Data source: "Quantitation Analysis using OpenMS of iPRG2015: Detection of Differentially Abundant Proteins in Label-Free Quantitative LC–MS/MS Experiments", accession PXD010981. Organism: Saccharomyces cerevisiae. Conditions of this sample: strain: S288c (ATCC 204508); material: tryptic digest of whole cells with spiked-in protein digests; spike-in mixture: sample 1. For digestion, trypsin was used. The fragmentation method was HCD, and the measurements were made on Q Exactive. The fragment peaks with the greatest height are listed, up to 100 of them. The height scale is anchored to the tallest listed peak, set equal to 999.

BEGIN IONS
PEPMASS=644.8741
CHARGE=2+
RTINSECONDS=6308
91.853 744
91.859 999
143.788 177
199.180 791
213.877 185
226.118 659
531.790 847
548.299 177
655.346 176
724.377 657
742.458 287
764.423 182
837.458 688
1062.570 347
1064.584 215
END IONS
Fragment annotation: 724.38 = y6, 837.46 = y7, 1062.57 = y9, 531.79 = y9²⁺, 548.30 = y4-H2O, 199.18 = a2, 226.12 = internal PQ
Suggested sequence: IIPQLASLMFR
Match probability: 0.90
Molecular formula: C60H101N15O14S
Precursor mass error: -2.8 ppm
Matched intensity: 58%
Measured neutral mass: 1287.734 Da